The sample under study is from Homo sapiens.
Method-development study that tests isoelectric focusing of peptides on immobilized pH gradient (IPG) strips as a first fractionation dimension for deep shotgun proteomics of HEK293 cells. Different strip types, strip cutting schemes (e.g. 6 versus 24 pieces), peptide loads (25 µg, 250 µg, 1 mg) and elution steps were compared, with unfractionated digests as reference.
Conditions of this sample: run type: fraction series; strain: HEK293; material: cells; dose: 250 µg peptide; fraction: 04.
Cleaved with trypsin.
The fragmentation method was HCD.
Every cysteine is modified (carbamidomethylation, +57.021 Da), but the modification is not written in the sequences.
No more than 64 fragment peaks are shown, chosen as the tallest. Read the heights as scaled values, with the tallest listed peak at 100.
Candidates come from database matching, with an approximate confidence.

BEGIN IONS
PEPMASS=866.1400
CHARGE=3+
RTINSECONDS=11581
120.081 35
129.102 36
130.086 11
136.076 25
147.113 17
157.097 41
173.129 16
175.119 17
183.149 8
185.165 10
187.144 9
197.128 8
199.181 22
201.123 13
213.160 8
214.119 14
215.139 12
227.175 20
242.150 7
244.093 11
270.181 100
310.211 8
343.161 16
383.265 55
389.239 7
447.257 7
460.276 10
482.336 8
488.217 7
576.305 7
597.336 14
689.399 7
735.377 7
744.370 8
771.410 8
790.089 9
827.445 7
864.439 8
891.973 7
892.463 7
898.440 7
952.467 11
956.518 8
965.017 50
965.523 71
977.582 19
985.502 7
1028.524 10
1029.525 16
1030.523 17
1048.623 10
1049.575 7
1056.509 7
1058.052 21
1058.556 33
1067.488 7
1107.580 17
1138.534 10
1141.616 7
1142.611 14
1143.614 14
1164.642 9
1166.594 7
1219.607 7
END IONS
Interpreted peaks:
b2 270.181
y19++ M+1 965.523
b3 383.265
y19++ 965.017
b1 157.097
a1 129.102
immonium F 120.081
y21++ M+1 1058.556
int(LI-CO) 199.181
y21++ 1058.052
int(LI) 227.175
y9 977.582
y1 147.113
y22++ 1107.580
y5 597.336
y1-NH3 130.086
y10 1048.623
int(IV-CO) 185.165
y4 460.276
int(IV) 213.160
b4 482.336
y3 389.239
Best candidate: (carb)-ILIVGEPGFGQGSHLAPAVIHALEK
Confidence in the match: 99%
Competing matches: none found
Molecular formula: C119H190N32O33; Theoretical neutral mass: 2595.4173 Da; Bond coverage: 11 of 24; Source protein: ATPase family AAA domain-containing protein 2 (ATAD2, Q6PL18); Residues: 795-819